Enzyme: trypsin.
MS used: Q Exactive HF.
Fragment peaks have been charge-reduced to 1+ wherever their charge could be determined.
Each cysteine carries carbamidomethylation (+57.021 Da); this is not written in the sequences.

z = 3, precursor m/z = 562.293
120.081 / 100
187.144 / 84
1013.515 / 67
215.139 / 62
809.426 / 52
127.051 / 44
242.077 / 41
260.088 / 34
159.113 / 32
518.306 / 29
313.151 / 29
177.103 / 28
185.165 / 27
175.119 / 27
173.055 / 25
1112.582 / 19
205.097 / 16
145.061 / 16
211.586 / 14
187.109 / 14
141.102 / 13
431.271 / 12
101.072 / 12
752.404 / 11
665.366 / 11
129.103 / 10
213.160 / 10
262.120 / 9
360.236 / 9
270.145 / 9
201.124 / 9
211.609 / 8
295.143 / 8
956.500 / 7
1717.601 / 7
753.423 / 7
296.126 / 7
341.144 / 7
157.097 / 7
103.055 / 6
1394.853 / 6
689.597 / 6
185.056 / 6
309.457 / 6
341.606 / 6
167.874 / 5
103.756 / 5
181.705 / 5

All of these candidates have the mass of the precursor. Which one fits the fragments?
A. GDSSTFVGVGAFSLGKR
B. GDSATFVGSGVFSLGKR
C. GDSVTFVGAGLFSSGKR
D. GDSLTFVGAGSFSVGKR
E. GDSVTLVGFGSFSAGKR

Option E. Matched b and y ions per candidate: 4 for A, 4 for B, 4 for C, 4 for D and 12 for E.

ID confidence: 99%
Marked peaks: F immonium = 120.081; TL-CO internal = 187.144; y10 = 1013.515; TL internal = 215.139; y8 = 809.426; b3-H2O = 242.077; b3 = 260.088; SV-CO internal = 159.113; y5 = 518.306; GF-CO internal = 177.103; LV-CO internal = 185.165; y1 = 175.119; b2 = 173.055; y11 = 1112.582; GF internal = 205.097; a2 = 145.061; SV internal = 187.109; y4 = 431.271; y7 = 752.404; y6 = 665.366; VG-CO internal = 129.103; LV internal = 213.160; GFG internal = 262.120; y3 = 360.236; VT internal = 201.124; y9 = 956.500; b4-H2O = 341.144; VG internal = 157.097